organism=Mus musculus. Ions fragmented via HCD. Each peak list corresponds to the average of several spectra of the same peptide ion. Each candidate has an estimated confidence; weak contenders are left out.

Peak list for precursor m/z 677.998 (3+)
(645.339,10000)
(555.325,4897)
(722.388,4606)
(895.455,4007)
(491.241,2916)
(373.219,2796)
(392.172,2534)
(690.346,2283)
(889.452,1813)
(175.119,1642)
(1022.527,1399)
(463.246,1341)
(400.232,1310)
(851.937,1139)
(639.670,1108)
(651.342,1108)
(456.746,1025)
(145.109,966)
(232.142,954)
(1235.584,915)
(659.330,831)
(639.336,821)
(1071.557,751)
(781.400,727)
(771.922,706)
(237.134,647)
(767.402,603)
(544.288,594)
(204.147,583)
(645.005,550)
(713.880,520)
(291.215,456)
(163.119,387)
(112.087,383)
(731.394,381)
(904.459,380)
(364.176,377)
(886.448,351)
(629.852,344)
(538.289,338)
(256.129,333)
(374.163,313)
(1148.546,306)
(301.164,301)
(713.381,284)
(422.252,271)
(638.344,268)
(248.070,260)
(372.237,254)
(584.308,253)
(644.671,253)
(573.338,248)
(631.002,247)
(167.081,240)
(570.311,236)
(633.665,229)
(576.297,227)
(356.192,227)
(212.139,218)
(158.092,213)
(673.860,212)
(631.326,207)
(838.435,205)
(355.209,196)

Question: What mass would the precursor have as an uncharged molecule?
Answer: Take the m/z, subtract 1.00728, multiply what remains by 3, and you get 2030.972 Da.

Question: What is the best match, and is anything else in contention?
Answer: [+144.1021]-SC[+57.0215]VPAPRPSAPDLS[+79.9663]PTR
Conf.: confident, 99%
Next best: nothing close

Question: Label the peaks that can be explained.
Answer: 645.339 [precursor-H3PO4 3+]; 555.325 [y5-H3PO4]; 722.388 [y14-H3PO4 2+]; 895.455 [b7-NH3]; 491.241 [b3]; 373.219 [y3]; 392.172 [b2]; 690.346 [b12 2+]; 175.119 [y1]; 1022.527 [y10-H3PO4]; 463.246 [a3]; 851.937 [y16-H3PO4 2+]; 456.746 [b7 2+]; 145.109 [whole tag]; 232.142 [b1]; 659.330 [b5]; 781.400 [b14-H3PO4 2+]; 771.922 [y15-H3PO4 2+]; 767.402 [y7-H3PO4]; 204.147 [a1]; 112.087 [R-NH3 immonium]; 364.176 [a2]; 256.129 [int. PSA]; 374.163 [b2-H2O]; 422.252 [int. PAPR]; 638.344 [y12-H3PO4 2+]; 584.308 [b10 2+]; 356.192 [y3-NH3]; 158.092 [y1-NH3]; 673.860 [y13-H3PO4 2+]; 631.326 [a5]; 838.435 [y8-H3PO4]; 355.209 [y3-H2O]

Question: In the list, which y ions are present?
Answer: y1 and y3.

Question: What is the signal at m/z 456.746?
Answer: m/z 456.746: b7 2+, the first 7 residues (SCVPAPR), charge 2+.

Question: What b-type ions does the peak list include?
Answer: b1, b2, b3, b5, b7, b10 and b12.